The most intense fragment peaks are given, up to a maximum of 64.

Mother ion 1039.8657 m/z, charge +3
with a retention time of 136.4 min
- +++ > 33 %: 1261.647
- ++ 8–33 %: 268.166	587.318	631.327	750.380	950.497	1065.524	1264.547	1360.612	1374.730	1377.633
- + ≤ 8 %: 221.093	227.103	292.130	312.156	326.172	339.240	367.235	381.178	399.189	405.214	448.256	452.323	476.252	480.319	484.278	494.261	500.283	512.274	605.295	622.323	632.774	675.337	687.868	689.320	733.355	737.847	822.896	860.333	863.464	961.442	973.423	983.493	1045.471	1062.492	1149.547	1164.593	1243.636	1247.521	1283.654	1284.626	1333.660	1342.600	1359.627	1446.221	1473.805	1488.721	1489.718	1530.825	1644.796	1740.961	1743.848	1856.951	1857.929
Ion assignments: 1261.65 [y11], 1377.63 [b13], 268.17 [internal-PIG], 750.38 [y6], 950.50 [y8], 1065.52 [y9], 631.33 [y11++], 1374.73 [y12], 587.32 [y5], 1360.61 [b13-NH3], 1264.55 [b12], 367.24 [internal-PIGV], 500.28 [y4], 292.13 [b3], 312.16 [internal-PVD], 1359.63 [b13-H2O], 1530.83 [y14], 480.32 [internal-PIGVI], 1164.59 [y10], 863.46 [y7], 1644.80 [b16], 687.87 [y12++], 605.30 [b6], 476.25 [b5], 326.17 [internal-DLP], 399.19 [internal-PVDS], 733.36 [b7], 1740.96 [y16], 1243.64 [y11-H2O], 1743.85 [b17], 405.21 [b4], 1247.52 [b12-NH3], 512.27 [internal-PVDSL], 1062.49 [b10], 675.34 [internal-PVDSLY], 1473.81 [y13], 1856.95 [b18], 448.26 [a5], 1045.47 [b10-NH3], 221.09 [b2], 961.44 [b9], 622.32 [y11-H2O++]
Candidate: GYALAEQNNTSDLPIGVIPVDSLYSPVER
P(correct): 99%
Modifications: none | Elemental formula: C138H217N35O47 | Calculated monoisotopic mass: 3116.5666 Da | Matched intensity: 87% | Bonds covered: 21 of 28 | Protein match: DNA-directed RNA polymerase subunit alpha (rpoA, P66705) | Position in protein: 147-175 | Species: Staphylococcus aureus | Measured neutral mass: 3116.575 Da | Stretches of unproven order: G1-Y2, S11-D12, P14-I15, P26-R29

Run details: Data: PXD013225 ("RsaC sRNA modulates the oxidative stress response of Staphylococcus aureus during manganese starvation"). Sample: Staphylococcus aureus. Recorded for this sample: material: cytoplasmic proteins; method: label-free nanoLC-MS/MS. Digestion was done with trypsin.